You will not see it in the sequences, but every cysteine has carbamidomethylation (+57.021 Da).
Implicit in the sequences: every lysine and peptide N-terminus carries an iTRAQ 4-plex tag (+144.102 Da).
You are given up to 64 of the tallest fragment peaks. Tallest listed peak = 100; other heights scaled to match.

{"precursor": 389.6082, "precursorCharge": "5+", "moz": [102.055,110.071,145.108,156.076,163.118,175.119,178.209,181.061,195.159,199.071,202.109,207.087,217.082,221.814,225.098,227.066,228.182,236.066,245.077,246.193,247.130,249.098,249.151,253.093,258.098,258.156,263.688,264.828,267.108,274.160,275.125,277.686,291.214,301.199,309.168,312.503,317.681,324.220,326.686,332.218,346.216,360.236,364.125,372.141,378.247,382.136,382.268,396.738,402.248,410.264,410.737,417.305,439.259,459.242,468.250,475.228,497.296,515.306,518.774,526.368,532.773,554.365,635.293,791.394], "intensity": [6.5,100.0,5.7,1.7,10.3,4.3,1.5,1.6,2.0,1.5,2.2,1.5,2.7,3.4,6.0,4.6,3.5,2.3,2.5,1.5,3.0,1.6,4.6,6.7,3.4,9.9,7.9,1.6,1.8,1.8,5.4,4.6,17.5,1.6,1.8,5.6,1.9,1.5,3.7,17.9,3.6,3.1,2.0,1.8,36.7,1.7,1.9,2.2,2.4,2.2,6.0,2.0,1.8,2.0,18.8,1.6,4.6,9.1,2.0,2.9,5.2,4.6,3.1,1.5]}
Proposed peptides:
* KHHEDEIDHHSK [firm, 99%]
Modifications: only the fixed ones
Elemental formula: C75[13C]9H130N25[15N]3O25
Theoretical neutral mass: 1942.9975 Da
Mass error: +3.7 ppm
Share of listed intensity explained: 77%
Protein: ATPase inhibitor, mitochondrial (Atp5if1, O35143)
Observed mass: 1943.005 Da
Order not shown by the fragments: I7-D8
Peak assignments: y1 (291.214), y2 (378.247), y3 (515.306), y3²⁺ (258.156), y4²⁺ (326.686), b1 (417.305), b2 (554.365), b2²⁺ (277.686), b3²⁺ (346.216), b4²⁺ (410.737), b4³⁺ (274.160), b5²⁺ (468.250), b5³⁺ (312.503), b6²⁺ (532.773), y2-H2O (360.236), y3-H2O (497.296), y3-H2O²⁺ (249.151), y4-H2O²⁺ (317.681), b5-H2O²⁺ (459.242), a2 (526.368), HS-H2O internal (207.087), ED-CO internal (217.082), HS internal (225.098), ED-H2O internal (227.066), ED internal (245.077), HH-CO internal (247.130), HE-H2O internal (249.098), DH internal (253.093), HE internal (267.108), HH internal (275.125), HED-H2O internal (364.125), HED internal (382.136), imm E (102.055), imm H (110.071), tag ion (145.108)

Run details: In terms of species, the sample is from Mus musculus. Sample details: material: sperm; itraq mix: Cmtm4 knockout and wild type. The peptides result from digestion with trypsin. Acquisition was done on Q Exactive.